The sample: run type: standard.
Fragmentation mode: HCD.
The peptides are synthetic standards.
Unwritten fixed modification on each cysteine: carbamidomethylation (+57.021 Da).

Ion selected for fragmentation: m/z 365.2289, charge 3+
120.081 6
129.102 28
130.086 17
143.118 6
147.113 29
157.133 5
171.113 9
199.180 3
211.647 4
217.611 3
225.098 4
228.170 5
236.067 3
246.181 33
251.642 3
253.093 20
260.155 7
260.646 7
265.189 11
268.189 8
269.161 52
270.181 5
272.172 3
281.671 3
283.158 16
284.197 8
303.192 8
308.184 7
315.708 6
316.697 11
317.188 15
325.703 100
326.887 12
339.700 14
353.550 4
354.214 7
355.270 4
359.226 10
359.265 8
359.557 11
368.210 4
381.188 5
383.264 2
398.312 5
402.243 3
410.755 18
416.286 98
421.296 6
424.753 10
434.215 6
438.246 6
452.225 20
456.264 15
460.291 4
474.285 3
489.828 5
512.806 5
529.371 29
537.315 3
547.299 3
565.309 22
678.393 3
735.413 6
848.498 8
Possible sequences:
1. DHKALLGLVK (prob. 0.99)
Mods: none
Chemical formula: C50H88N14O13
Precursor mass error: -0.6 ppm
Matched intensity: 60%
Cleavages seen: 9 of 9
Residues whose order the peaks leave open: none
Fragment assignments:
y4: 416.286
y2: 246.181
y1: 147.113
y5: 529.371
y1-H2O: 129.102
b5: 565.309
b4: 452.225
b2: 253.093
y1-NH3: 130.086
b5++: 283.158
b6++: 339.700
y9+++: 326.887
y5++: 265.189
parent-NH3+++: 359.557
parent-H2O+++: 359.226
b8++: 424.753
internal LG: 171.113
y3: 359.265
internal LLG: 284.197
b8: 848.498
b4-H2O: 434.215
b7: 735.413
internal LG-CO: 143.118
y8++: 421.296
b3: 381.188
y2-H2O: 228.170
internal GLV: 270.181
y9++: 489.828
b7++: 368.210
a2: 225.098
b9++: 474.285
b5-H2O: 547.299
a5: 537.315
b6: 678.393
b4-H2O++: 217.611
internal LGLV: 383.264